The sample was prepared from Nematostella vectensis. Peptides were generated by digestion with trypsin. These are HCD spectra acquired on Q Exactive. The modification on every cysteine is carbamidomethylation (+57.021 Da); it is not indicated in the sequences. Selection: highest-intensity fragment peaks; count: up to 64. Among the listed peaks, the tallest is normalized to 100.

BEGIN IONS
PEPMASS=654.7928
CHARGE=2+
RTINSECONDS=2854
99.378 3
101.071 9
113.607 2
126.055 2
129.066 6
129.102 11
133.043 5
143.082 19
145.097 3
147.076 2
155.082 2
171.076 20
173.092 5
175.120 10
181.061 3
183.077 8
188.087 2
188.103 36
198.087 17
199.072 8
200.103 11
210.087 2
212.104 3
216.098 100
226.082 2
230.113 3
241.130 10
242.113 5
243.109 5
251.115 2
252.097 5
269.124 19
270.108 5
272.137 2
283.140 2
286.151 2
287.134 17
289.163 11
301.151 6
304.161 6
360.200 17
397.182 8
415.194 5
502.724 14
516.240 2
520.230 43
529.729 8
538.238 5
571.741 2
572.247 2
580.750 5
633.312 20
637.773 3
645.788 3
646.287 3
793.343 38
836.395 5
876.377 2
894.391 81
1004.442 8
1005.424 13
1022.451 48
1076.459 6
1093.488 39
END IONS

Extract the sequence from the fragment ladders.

Charge 2+ and m/z 654.7928 put the neutral mass of the precursor at 1307.571 Da.

For the y series, read from the C-terminus and start from water plus a proton (19.018):
y1 175.120: +156.102 = R
y2 289.163: +114.043 = N
y3 360.200: +71.037 = A
y4 520.230: +160.030 = C(+57.02)
y5 633.312: +113.082 = L/I
y6 793.343: +160.031 = C(+57.02)
y7 894.391: +101.048 = T
y8 1022.451: +128.060 = Q
y9 1093.488: +71.037 = A
Remaining mass between the last y ion and MH+: 215.09 = a gap that could be N + T, or Q + S

We read the b series from the N-terminus, starting from a proton (1.007):
b2 216.098: +215.091 = a gap that could be N + T, or Q + S
b3 287.134: +71.036 = A
b4 415.194: +128.060 = Q
b5 516.240: +101.046 = T

Reading, N- to C-terminus: [gap 215.091]AQTCLCANR (unresolved stretches are given as masses). Each L may be isoleucine.

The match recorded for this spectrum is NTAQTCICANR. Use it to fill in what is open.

215.091: NT, 215.091 by calculation
Its calculated mass is 1307.571 Da, and the precursor gives 1307.571.

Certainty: near certain
Marked peaks: y1 at 175.120 | y2 at 289.163 | y3 at 360.200 | y4 at 520.230 | y5 at 633.312 | y6 at 793.343 | y7 at 894.391 | y8 at 1022.451 | y9 at 1093.488 | b2 at 216.098 | b3 at 287.134 | b4 at 415.194 | b5 at 516.240 | y2-NH3 at 272.137 | y7-H2O at 876.377 | y8-H2O at 1004.442 | y8-NH3 at 1005.424 | y8-H2O++ at 502.724 | y9-NH3 at 1076.459 | y9-H2O++ at 538.238 | b2-H2O at 198.087 | b2-NH3 at 199.072 | b3-H2O at 269.124 | b3-NH3 at 270.108 | a2 at 188.103 | p-H2O++ at 645.788 | p-NH3++ at 646.287 | int(TA-CO) at 145.097 | int(TA-H2O) at 155.082 | int(TA) at 173.092 | int(AQ) at 200.103 | int(QT-H2O) at 212.104 | int(QT) at 230.113 | int(TAQ-H2O) at 283.140 | int(TAQ) at 301.151 | immonium Q at 101.071 | immonium C(cam) at 133.043